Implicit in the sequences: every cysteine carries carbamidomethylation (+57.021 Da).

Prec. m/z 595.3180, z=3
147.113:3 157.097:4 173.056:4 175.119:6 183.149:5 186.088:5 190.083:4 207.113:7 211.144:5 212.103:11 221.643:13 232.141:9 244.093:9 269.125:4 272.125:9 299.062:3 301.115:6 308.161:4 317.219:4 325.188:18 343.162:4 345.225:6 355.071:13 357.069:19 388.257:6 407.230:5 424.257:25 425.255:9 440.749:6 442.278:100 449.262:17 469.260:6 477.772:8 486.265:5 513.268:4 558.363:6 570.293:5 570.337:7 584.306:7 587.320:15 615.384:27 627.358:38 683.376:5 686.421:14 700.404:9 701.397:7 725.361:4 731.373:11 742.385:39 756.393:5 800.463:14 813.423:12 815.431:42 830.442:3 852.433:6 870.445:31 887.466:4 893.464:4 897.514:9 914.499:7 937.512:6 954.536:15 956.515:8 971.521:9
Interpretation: NPLVYLDVGADGQPLGR - 99%
Modified residues: none | Molecular formula: C79H126N22O25 | Monoisotopic mass: 1782.9264 Da | Share of listed intensity explained: 64% | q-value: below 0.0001 | Protein match: Peptidyl-prolyl cis-trans isomerase (Ppif, G3HHA7) | Protein positions: 44-60 | Organism: Cricetulus griseus | Order not fixed by the main ion series: N1-P2
Peak identities: 175.119 is y1 | 232.141 is y2 | 345.225 is y3 | 442.278 is y4 | 221.643 is y4(2+) | 570.337 is y5 | 627.358 is y6 | 742.385 is y7 | 813.423 is y8 | 870.445 is y9 | 212.103 is b2 | 325.188 is b3 | 424.257 is b4 | 587.320 is b5 | 700.404 is b6 | 815.431 is b7 | 914.499 is b8 | 971.521 is b9 | 425.255 is y4-17 | 725.361 is y7-17 | 852.433 is y9-18 | 308.161 is b3-17 | 407.230 is b4-17 | 570.293 is b5-17 | 683.376 is b6-17 | 173.056 is internal-DG | 183.149 is internal-PL-28 | 186.088 is internal-GQ | 211.144 is internal-PL | 244.093 is internal-GAD | 301.115 is internal-DGQ | 343.162 is internal-DVGA
Another precursor seems to contribute: VGDLQAFVGPNAGGIAGLK (3+), giving 147.113 is y1 | 157.097 is b2 | 272.125 is b3 | 317.219 is y3 | 388.257 is y4 | 513.268 is b5 | 558.363 is y6 | 584.306 is b6 | 615.384 is y7 | 686.421 is y8 | 731.373 is b7 | 800.463 is y9 | 830.442 is b8 | 887.466 is b9 | 897.514 is y10 | 954.536 is y11

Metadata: The sample was taken from Cricetulus griseus. Conditions of this sample: strain: CHO-K1GS (non-antibody producing); material: cell pellet; medium: CD FortiCHO with 4 mM L-glutamine; treatment: cycloheximide before harvest; dose: 100 µg/ml for 5 min; time: 96 h (exponential phase). For digestion, trypsin was used. The instrument in this experiment was Orbitrap Eclipse; ions were fragmented by HCD.